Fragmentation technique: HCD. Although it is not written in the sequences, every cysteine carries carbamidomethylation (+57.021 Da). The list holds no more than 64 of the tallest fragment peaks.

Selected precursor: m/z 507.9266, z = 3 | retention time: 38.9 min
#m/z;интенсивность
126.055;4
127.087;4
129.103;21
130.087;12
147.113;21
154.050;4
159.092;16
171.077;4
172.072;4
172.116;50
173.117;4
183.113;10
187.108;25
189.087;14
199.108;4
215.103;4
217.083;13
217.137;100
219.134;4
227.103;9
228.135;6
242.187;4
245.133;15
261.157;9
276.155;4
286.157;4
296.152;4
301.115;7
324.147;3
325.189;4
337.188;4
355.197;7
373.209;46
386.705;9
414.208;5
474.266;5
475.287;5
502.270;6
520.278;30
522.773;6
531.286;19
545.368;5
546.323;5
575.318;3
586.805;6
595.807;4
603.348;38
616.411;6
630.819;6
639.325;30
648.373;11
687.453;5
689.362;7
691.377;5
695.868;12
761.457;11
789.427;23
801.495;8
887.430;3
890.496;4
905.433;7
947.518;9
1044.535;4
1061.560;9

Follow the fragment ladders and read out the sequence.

The neutral mass of the precursor (m/z 507.9266, 3+) is 1520.758 Da.

y ions, from the C-terminus, starting at water plus a proton (19.018):
y1 147.113: +128.095 = K
y2 276.155: +129.042 = E
y3 373.209: +97.054 = P
y4 520.278: +147.069 = F
y5 648.373: +128.095 = K
y6 761.457: +113.084 = L/I
y7 890.496: +129.039 = E
y8 947.518: +57.022 = G
y9 1061.560: +114.042 = N
Intact peptide (MH+) less the final y ion: 460.21 = a stretch that the mass alone does not identify

Sequence with mass gaps: [460.21]NGELKFPEK. Each L may be isoleucine.

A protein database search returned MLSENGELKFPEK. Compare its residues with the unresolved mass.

The gap of 460.21 is MLSE, calculated 460.199.
The peptide's calculated mass is 1520.754 Da.

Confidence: 0.99
Peaks accounted for:
a2: 217.137
y3: 373.209
y11++: 639.325
y4: 520.278
y3++: 187.108
y1: 147.113
y1-H2O: 129.103
y9++: 531.286
b2: 245.133
internal SE-CO: 189.087
internal SE: 217.083
y1-NH3: 130.087
y12++: 695.868
y5: 648.373
y6: 761.457
y9: 1061.560
y8: 947.518
internal PE: 227.103
internal ENG: 301.115
y3-H2O: 355.197
y10-H2O++: 586.805
y9-NH3++: 522.773
y4-H2O: 502.270
y8++: 474.266
y2: 276.155
internal NG: 172.072
internal LK: 242.187
y9-NH3: 1044.535
y10++: 595.807
internal PE-CO: 199.108
y7: 890.496